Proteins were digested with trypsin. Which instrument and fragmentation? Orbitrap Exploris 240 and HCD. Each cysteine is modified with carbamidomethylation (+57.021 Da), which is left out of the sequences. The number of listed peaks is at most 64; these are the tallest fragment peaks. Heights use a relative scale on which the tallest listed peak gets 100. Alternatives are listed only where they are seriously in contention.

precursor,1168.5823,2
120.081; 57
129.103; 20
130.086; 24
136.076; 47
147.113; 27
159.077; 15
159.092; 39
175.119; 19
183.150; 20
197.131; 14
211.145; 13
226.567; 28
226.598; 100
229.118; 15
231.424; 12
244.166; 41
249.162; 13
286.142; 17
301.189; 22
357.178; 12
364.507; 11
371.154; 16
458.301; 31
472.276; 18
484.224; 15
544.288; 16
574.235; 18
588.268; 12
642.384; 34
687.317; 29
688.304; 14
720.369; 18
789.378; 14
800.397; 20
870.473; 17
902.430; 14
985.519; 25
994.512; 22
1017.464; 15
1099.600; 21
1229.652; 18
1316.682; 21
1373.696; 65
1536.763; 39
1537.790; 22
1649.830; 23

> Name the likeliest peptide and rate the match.
DLGAGCLLYGSMLDDIGIDLPK
Confidence: 99%

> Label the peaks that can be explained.
147.113 -> y_1, 244.166 -> y_2, 472.276 -> y_4, 642.384 -> y_6, 985.519 -> y_9, 1229.652 -> y_11, 1316.682 -> y_12, 1373.696 -> y_13, 1536.763 -> y_14, 1649.830 -> y_15, 229.118 -> b_2, 286.142 -> b_3, 357.178 -> b_4, 574.235 -> b_6, 687.317 -> b_7, 800.397 -> b_8, 129.103 -> y_1-H2O, 130.086 -> y_1-NH3, 183.150 -> int LP-CO, 211.145 -> int LP, 136.076 -> imm(Y)

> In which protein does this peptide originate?
Eukaryotic translation initiation factor isoform 4G-2 (EIF(ISO)4G2, O82233), residues 655 to 676 (shared; other genes: 2).